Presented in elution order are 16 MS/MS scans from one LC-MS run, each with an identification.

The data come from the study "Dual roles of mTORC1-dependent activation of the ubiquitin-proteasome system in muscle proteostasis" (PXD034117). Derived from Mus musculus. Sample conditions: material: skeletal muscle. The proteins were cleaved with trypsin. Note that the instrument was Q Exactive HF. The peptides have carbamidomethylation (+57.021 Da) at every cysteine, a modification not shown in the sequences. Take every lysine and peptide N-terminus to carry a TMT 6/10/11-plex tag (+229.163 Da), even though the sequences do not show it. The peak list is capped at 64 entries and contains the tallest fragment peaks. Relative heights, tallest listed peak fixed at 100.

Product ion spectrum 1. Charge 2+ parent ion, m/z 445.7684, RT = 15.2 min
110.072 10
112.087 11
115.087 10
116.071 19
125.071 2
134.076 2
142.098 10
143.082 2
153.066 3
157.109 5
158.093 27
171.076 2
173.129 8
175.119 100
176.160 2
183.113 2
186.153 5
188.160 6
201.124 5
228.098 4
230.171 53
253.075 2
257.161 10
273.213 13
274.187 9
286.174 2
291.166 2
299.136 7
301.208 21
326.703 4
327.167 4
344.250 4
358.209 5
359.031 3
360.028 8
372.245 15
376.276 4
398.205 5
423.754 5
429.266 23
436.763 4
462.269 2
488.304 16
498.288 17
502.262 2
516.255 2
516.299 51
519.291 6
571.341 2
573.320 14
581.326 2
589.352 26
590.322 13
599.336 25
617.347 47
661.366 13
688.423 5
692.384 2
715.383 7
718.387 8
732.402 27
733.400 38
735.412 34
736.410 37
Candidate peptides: {"AAGSTVR": "99%"}
Mods: only the fixed ones
Calculated monoisotopic mass: 889.5184 Da
Taxon: Mus musculus
Annotated peaks: 112.087: Imm-R-17 | 157.109: y1-18 | 158.093: y1-17 | 173.129: int TV-28 | 175.119: y1 | 183.113: int TV-18 | 201.124: int TV | 230.171: whole tag | 257.161: y2-17 | 273.213: a1 | 274.187: y2 | 301.208: b1 | 344.250: a2 | 358.209: y3-17 | 372.245: b2 | 429.266: b3 | 436.763: parent-18(2+) | 462.269: y4 | 488.304: a4 | 498.288: b4-18 | 502.262: y5-17 | 516.299: b4 | 519.291: y5 | 589.352: a5 | 590.322: y6 | 599.336: b5-18 | 617.347: b5

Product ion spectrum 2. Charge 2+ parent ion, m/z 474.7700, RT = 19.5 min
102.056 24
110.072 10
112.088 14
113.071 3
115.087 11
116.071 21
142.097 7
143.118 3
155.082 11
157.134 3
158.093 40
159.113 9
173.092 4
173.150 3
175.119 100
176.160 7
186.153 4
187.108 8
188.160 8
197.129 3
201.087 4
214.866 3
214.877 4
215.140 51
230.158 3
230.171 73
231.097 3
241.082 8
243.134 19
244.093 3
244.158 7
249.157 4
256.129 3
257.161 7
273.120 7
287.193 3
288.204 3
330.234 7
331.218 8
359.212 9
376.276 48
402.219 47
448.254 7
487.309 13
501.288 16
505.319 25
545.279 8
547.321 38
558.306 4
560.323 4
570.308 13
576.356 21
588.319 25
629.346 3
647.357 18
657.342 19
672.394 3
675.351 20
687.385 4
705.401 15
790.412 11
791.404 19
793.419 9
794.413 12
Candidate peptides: {"GDVSSVR": "98%"}
Mods: only the fixed ones
Calculated monoisotopic mass: 947.5239 Da
Taxon: Mus musculus
Annotated peaks: 112.088: Imm-R-17 | 158.093: y1-17 | 175.119: y1 | 230.171: whole tag | 257.161: y2-17 | 287.193: b1 | 402.219: b2 | 448.254: y4 | 501.288: b3 | 547.321: y5 | 560.323: a4 | 570.308: b4-18 | 588.319: b4 | 647.357: a5 | 657.342: b5-18 | 675.351: b5

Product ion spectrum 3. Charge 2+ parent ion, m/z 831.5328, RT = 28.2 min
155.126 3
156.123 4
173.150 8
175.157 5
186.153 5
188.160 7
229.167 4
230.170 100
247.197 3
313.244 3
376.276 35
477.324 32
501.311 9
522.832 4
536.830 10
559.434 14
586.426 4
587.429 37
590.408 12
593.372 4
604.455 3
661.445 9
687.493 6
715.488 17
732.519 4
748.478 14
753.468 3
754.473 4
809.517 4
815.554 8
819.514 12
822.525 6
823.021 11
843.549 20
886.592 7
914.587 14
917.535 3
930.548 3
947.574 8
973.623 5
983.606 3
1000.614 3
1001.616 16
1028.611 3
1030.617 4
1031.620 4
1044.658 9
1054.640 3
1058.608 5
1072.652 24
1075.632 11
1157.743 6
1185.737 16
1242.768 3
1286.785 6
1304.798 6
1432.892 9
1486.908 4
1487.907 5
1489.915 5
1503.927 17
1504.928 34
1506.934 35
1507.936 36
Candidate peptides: {"KQQASAITK": "99%"}
Mods: only the fixed ones
Calculated monoisotopic mass: 1661.0444 Da
Taxon: Mus musculus
Annotated peaks: 230.170: whole tag | 376.276: y1 | 477.324: y2 | 501.311: b5(2+) | 536.830: b6(2+) | 559.434: a1 | 587.429: b1 | 590.408: y3 | 593.372: b7(2+) | 661.445: y4 | 687.493: a2 | 715.488: b2 | 748.478: y5 | 815.554: a3 | 819.514: y6 | 822.525: parent-18(2+) | 823.021: parent-17(2+) | 843.549: b3 | 886.592: a4 | 914.587: b4 | 930.548: y7-17 | 947.574: y7 | 973.623: a5 | 983.606: b5-18 | 1001.616: b5 | 1044.658: a6 | 1054.640: b6-18 | 1058.608: y8-17 | 1072.652: b6 | 1075.632: y8 | 1157.743: a7 | 1185.737: b7 | 1286.785: b8

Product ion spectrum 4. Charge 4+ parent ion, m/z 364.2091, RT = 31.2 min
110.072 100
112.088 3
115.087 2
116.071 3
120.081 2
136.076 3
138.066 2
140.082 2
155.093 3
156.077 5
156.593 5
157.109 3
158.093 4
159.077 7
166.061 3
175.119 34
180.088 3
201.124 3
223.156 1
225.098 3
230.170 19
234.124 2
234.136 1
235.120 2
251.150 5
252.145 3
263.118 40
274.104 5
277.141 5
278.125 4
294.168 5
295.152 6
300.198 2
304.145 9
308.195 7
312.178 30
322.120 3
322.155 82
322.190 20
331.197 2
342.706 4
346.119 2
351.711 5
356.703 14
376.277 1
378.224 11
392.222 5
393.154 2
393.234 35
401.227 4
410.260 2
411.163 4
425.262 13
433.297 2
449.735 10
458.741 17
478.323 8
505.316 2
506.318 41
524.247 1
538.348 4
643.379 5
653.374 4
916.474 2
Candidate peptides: {"YIHSADIIHR": "99%"}
Mods: only the fixed ones
Calculated monoisotopic mass: 1452.8040 Da
Taxon: Mus musculus
Annotated peaks: 110.072: Imm-H | 112.088: Imm-R-17 | 136.076: Imm-Y | 156.593: y2(2+) | 157.109: y1-18 | 158.093: y1-17 | 159.077: int SA | 175.119: y1 | 223.156: int IH-28 | 225.098: int HS | 230.170: whole tag | 251.150: int IH | 274.104: int SAD | 294.168: y2-18 | 295.152: y2-17 | 312.178: y2 | 322.190: b3(2+) | 356.703: b4-18(2+) | 392.222: b5-18(2+) | 393.234: b1 | 401.227: b5(2+) | 411.163: int HSAD | 425.262: y3 | 449.735: b6-18(2+) | 458.741: b6(2+) | 478.323: a2 | 506.318: b2 | 538.348: y4 | 643.379: b3 | 653.374: y5 | 916.474: b6

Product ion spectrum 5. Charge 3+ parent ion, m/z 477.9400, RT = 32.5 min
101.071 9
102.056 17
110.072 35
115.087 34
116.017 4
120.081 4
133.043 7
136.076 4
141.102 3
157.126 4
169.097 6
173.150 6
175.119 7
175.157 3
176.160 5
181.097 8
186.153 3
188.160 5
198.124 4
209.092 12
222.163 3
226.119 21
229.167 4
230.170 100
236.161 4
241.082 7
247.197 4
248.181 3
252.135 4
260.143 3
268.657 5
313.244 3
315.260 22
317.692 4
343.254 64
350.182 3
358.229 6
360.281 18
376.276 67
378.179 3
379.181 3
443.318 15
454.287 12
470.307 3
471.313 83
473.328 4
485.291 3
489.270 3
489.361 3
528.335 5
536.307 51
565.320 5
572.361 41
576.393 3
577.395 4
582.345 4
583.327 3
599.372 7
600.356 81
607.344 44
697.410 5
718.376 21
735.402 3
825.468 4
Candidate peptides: {"LQEPQACK": "99%"}
Mods: only the fixed ones
Calculated monoisotopic mass: 1430.7957 Da
Taxon: Mus musculus
Annotated peaks: 101.071: Imm-Q | 102.056: Imm-E | 133.043: Imm-C(cam) | 198.124: int PQ-28 | 226.119: int PQ | 230.170: whole tag | 260.143: y2-17(2+) | 268.657: y2(2+) | 315.260: a1 | 343.254: b1 | 376.276: y1 | 443.318: a2 | 454.287: b2-17 | 471.313: b2 | 536.307: y2 | 572.361: a3 | 582.345: b3-18 | 583.327: b3-17 | 600.356: b3 | 607.344: y3 | 697.410: b4 | 718.376: y4-17 | 735.402: y4 | 825.468: b5

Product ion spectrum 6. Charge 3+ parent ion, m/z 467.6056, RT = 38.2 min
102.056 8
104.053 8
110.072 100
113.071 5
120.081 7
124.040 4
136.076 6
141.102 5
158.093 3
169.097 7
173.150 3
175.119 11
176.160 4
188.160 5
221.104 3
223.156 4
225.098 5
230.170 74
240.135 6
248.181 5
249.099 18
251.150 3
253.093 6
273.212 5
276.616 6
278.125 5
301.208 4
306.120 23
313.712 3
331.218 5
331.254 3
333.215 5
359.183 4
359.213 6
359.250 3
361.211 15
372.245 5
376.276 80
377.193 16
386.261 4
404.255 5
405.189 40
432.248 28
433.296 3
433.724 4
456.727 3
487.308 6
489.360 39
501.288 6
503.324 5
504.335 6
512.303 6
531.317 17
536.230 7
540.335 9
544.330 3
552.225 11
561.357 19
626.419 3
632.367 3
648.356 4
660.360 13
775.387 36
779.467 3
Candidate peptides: {"MAVEDHLK": "99%"}
Mods: only the fixed ones
Calculated monoisotopic mass: 1399.7899 Da
Taxon: Mus musculus
Annotated peaks: 102.056: Imm-E | 104.053: Imm-M | 110.072: Imm-H | 223.156: int HL-28 | 225.098: int DH-28 | 230.170: whole tag | 251.150: int HL | 253.093: int DH | 313.712: y3(2+) | 333.215: a1 | 359.250: y1-17 | 361.211: b1 | 376.276: y1 | 404.255: a2 | 432.248: b2 | 456.727: b6(2+) | 489.360: y2 | 503.324: a3 | 531.317: b3 | 626.419: y3 | 632.367: a4 | 660.360: b4 | 775.387: b5

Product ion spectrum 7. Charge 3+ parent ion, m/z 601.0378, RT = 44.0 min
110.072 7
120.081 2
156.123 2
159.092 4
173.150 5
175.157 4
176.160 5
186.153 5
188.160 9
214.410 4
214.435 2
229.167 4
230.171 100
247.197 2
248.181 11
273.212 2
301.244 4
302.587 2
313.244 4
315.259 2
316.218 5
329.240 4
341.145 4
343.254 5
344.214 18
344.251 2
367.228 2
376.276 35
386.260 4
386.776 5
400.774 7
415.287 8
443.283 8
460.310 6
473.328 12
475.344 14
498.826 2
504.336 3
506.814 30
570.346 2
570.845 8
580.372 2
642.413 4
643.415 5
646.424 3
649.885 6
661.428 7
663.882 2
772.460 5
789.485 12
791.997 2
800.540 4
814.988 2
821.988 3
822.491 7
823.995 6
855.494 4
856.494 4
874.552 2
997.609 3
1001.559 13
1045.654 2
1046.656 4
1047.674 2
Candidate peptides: {"NVKPDQWVK": "99%"}
Mods: only the fixed ones
Calculated monoisotopic mass: 1800.0866 Da
Taxon: Mus musculus
Annotated peaks: 159.092: Imm-W | 230.171: whole tag | 316.218: a1 | 341.145: int PDQ | 344.214: b1 | 376.276: y1 | 400.774: b3(2+) | 415.287: a2 | 443.283: b2 | 475.344: y2 | 506.814: b5(2+) | 570.346: int KPD | 570.845: b6(2+) | 643.415: y3-18 | 661.428: y3 | 663.882: b7(2+) | 772.460: y4-17 | 789.485: y4 | 800.540: b3 | 1001.559: y6

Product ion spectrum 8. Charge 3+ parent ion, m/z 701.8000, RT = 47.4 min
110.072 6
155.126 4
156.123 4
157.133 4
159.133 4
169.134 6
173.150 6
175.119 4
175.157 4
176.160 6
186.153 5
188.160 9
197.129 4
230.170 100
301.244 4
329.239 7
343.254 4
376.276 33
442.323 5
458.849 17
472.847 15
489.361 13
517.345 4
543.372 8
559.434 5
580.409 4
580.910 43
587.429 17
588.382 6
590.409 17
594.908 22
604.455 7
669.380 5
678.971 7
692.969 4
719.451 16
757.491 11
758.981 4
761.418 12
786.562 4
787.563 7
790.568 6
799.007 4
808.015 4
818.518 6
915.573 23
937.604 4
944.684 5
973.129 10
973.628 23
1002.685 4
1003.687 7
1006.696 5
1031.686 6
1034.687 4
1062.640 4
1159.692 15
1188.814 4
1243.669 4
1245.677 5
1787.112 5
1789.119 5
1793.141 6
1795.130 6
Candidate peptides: {"KKPFPVETLK": "99%"}
Mods: only the fixed ones
Calculated monoisotopic mass: 2102.3639 Da
Taxon: Mus musculus
Annotated peaks: 230.170: whole tag | 376.276: y1 | 472.847: b2(2+) | 489.361: y2 | 559.434: a1 | 587.429: b1 | 590.409: y3 | 594.908: b4(2+) | 692.969: b6(2+) | 719.451: y4 | 757.491: b7(2+) | 758.981: y9(2+) | 799.007: b8-18(2+) | 808.015: b8(2+) | 818.518: y5 | 915.573: y6 | 944.684: b2 | 1062.640: y7 | 1159.692: y8 | 1188.814: b4

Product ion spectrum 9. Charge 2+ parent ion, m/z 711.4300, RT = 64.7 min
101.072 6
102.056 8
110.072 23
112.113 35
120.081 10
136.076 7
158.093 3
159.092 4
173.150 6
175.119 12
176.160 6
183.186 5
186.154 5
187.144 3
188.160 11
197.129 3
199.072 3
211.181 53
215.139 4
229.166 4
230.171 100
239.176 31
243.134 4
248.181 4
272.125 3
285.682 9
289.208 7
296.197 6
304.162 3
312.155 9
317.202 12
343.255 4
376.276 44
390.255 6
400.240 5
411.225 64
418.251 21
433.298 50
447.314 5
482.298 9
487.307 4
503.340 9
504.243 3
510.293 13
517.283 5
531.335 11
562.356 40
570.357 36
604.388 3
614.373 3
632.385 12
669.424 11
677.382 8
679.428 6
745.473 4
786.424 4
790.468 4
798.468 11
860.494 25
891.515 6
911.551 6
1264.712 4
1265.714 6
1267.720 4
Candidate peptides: {"STITLDWK": "99%"}
Mods: only the fixed ones
Calculated monoisotopic mass: 1420.8332 Da
Taxon: Mus musculus
Annotated peaks: 159.092: Imm-W | 230.171: whole tag | 289.208: a1 | 317.202: b1 | 376.276: y1 | 390.255: a2 | 400.240: b2-18 | 418.251: b2 | 503.340: a3 | 531.335: b3 | 562.356: y2 | 604.388: a4 | 614.373: b4-18 | 632.385: b4 | 677.382: y3 | 745.473: b5 | 790.468: y4 | 860.494: b6 | 891.515: y5

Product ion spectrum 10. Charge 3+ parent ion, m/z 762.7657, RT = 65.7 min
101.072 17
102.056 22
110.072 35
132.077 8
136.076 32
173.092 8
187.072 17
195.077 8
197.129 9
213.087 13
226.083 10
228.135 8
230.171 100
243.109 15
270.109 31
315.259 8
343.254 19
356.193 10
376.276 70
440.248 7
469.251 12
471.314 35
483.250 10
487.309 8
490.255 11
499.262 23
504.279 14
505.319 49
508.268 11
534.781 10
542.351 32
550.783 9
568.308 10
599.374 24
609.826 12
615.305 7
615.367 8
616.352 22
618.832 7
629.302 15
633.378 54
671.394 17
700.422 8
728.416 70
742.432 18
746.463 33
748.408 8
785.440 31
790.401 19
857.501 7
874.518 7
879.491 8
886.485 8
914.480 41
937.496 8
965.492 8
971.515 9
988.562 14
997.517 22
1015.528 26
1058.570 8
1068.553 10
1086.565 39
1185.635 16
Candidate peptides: {"IQAGEGETAVLNQLQEK": "99%"}
Mods: only the fixed ones
Calculated monoisotopic mass: 2285.2633 Da
Taxon: Mus musculus
Annotated peaks: 101.072: Imm-Q | 102.056: Imm-E | 173.092: int TA | 187.072: int GE | 228.135: int LN | 230.171: whole tag | 243.109: int NQ | 315.259: a1 | 343.254: b1 | 356.193: int LNQ | 376.276: y1 | 471.314: b2 | 487.309: y2-18 | 505.319: y2 | 542.351: b3 | 599.374: b4 | 615.367: y3-18 | 616.352: y3-17 | 633.378: y3 | 700.422: a5 | 728.416: b5 | 746.463: y4 | 785.440: b6 | 857.501: y5-17 | 874.518: y5 | 886.485: a7 | 914.480: b7 | 988.562: y6 | 997.517: b8-18 | 1015.528: b8 | 1058.570: a9 | 1068.553: b9-18 | 1086.565: b9 | 1185.635: b10

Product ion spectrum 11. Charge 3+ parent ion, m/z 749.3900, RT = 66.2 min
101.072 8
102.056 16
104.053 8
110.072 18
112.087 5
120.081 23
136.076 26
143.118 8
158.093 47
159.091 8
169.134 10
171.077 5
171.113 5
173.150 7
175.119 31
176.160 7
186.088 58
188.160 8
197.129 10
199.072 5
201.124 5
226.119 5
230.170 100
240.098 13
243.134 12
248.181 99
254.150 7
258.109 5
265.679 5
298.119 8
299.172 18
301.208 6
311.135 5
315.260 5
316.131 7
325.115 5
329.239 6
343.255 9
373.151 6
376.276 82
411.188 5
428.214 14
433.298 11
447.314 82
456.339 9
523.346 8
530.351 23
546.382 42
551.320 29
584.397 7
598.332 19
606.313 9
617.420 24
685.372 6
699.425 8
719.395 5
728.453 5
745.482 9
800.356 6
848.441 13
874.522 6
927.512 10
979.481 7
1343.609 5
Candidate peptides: {"LLQDNNVMFNTEPPAGTR": "90%"}
Mods: only the fixed ones
Calculated monoisotopic mass: 2245.1364 Da
Annotated peaks: 101.072: Imm-Q | 102.056: Imm-E | 104.053: Imm-M | 112.087: Imm-R-17 | 120.081: Imm-F | 158.093: y1-17 | 175.119: y1 | 230.170: whole tag | 315.260: a1 | 343.255: b1 | 456.339: b2 | 584.397: b3 | 598.332: y6 | 699.425: b4 | 927.512: b6

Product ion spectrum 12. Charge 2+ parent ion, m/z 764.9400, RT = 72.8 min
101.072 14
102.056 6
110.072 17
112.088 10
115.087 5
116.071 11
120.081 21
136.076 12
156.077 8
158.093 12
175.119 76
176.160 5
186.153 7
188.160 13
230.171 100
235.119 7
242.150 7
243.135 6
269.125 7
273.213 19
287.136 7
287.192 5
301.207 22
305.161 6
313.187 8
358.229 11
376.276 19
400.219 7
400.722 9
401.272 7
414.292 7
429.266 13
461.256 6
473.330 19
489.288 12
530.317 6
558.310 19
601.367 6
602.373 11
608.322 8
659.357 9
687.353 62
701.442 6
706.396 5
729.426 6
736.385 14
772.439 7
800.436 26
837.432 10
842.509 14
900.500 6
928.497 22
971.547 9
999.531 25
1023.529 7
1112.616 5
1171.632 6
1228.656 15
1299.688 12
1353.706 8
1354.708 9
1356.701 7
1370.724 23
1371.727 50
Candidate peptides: {"AGAEELQALLER": "90%"}
Mods: only the fixed ones
Calculated monoisotopic mass: 1527.8460 Da
Taxon: Mus musculus
Annotated peaks: 101.072: Imm-Q | 102.056: Imm-E | 112.088: Imm-R-17 | 158.093: y1-17 | 175.119: y1 | 230.171: whole tag | 242.150: int LQ | 243.135: int EL | 273.213: a1 | 287.136: y2-17 | 301.207: b1 | 313.187: int LQA | 358.229: b2 | 400.219: y3-17 | 401.272: a3 | 429.266: b3 | 530.317: a4 | 558.310: b4 | 601.367: y5 | 659.357: a5 | 687.353: b5 | 729.426: y6 | 772.439: a6 | 800.436: b6 | 842.509: y7 | 900.500: a7 | 928.497: b7 | 971.547: y8 | 999.531: b8 | 1112.616: b9 | 1171.632: y10 | 1228.656: y11
Another precursor seems to contribute: GSSFQTVSALFR (2+, m/z 764.92): 461.256: b3 | 608.322: b4 | 736.385: b5 | 837.432: b6 | 1023.529: b8

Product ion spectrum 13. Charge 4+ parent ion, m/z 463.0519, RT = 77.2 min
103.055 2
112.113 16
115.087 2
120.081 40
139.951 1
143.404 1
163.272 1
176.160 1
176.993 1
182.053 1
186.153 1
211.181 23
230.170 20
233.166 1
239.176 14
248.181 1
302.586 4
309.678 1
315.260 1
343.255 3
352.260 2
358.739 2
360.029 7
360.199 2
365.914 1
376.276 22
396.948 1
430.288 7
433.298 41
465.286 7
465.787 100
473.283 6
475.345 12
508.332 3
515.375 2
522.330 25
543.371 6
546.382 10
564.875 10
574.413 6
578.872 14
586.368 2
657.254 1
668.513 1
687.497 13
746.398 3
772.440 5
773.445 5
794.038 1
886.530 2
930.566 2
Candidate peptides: {"EKVDLLFLGK": "99%"}
Mods: only the fixed ones
Calculated monoisotopic mass: 1848.1693 Da
Annotated peaks: 120.081: Imm-F | 230.170: whole tag | 358.739: b2(2+) | 376.276: y1 | 433.298: y2 | 465.787: b4(2+) | 522.330: b5(2+) | 546.382: y3 | 578.872: b6(2+) | 930.566: b4

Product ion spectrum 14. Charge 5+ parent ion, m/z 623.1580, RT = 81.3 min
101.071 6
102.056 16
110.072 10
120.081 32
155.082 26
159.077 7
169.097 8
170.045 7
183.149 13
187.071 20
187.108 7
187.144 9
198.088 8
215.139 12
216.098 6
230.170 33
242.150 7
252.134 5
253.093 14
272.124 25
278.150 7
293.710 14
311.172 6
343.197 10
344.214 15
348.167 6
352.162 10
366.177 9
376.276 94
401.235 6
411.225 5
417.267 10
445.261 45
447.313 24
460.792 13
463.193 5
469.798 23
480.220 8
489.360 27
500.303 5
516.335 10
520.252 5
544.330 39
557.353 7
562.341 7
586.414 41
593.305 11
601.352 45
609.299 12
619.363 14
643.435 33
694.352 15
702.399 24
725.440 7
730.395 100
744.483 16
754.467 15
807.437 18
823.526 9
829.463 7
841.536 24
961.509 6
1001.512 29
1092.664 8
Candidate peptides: {"NTVGEVGDVITIQVHDIPGPPTGPIK": "99%"}
Mods: only the fixed ones
Calculated monoisotopic mass: 3110.7381 Da
Taxon: Mus musculus
Annotated peaks: 101.071: Imm-Q | 102.056: Imm-E | 110.072: Imm-H | 155.082: int PG | 159.077: int TG | 187.071: int GE | 187.144: int IT-28 | 215.139: int IT | 230.170: whole tag | 242.150: int IQ | 252.134: int PGP | 253.093: int HD | 272.124: int VGD | 293.710: y3(2+) | 343.197: int TIQ | 344.214: b1 | 352.162: int VHD | 366.177: int HDI | 376.276: y1 | 417.267: a2 | 445.261: b2 | 460.792: y7-18(2+) | 469.798: y7(2+) | 480.220: int QVHD | 489.360: y2 | 516.335: a3 | 544.330: b3 | 586.414: y3 | 601.352: b4 | 643.435: y4 | 702.399: a5 | 730.395: b5 | 744.483: y5 | 823.526: y6-18 | 829.463: b6 | 841.536: y6 | 1001.512: b8 | 1092.664: y9

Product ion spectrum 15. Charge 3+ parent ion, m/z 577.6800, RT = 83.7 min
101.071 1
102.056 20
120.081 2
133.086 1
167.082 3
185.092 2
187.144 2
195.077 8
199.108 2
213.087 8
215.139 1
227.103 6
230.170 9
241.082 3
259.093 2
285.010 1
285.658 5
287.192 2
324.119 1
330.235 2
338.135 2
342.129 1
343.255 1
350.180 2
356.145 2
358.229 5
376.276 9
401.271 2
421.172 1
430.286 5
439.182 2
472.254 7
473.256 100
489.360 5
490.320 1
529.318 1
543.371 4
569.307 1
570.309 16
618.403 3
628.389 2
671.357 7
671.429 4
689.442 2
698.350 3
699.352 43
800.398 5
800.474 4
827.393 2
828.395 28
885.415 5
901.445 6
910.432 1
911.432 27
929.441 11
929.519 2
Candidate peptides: {"LSLQEELAELK": "90%"}
Mods: only the fixed ones
Calculated monoisotopic mass: 1730.0231 Da
Taxon: Mus musculus
Annotated peaks: 101.071: Imm-Q | 102.056: Imm-E | 230.170: whole tag | 343.255: b1 | 376.276: y1 | 430.286: b2 | 489.360: y2 | 543.371: b3 | 618.403: y3 | 671.429: b4 | 689.442: y4 | 800.474: b5 | 929.519: b6

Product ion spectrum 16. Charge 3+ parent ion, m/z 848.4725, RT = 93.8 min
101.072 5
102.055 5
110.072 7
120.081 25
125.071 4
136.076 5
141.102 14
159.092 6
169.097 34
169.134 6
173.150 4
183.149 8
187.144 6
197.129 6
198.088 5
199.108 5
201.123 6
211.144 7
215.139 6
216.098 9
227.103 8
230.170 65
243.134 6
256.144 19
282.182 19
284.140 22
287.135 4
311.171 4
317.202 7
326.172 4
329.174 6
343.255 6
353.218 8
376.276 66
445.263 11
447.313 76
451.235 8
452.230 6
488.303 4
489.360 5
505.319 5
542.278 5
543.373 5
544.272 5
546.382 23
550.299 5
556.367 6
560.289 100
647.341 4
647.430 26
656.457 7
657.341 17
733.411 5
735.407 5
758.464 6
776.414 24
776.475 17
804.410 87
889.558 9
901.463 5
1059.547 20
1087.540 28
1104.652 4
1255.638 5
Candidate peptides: {"SQDPFPWPALANTLETVAK": "99%"}
Mods: only the fixed ones
Calculated monoisotopic mass: 2542.3837 Da
Taxon: Mus musculus
Annotated peaks: 101.072: Imm-Q | 102.055: Imm-E | 120.081: Imm-F | 141.102: int PA-28 | 159.092: Imm-W | 169.097: int PA | 187.144: int TL-28 | 197.129: int TL-18 | 198.088: int NT-18 | 201.123: int TV | 215.139: int TL | 216.098: int NT | 230.170: whole tag | 243.134: int LE | 256.144: int PW-28 | 282.182: int PAL | 284.140: int PW | 287.135: int ANT | 317.202: b1 | 353.218: int PALA | 376.276: y1 | 445.263: b2 | 447.313: y2 | 452.230: int PWPA | 542.278: b3-18 | 546.382: y3 | 560.289: b3 | 647.430: y4 | 657.341: b4 | 758.464: y5-18 | 776.414: a5 | 776.475: y5 | 804.410: b5 | 889.558: y6 | 901.463: b6 | 1059.547: a7 | 1087.540: b7 | 1104.652: y8 | 1255.638: b9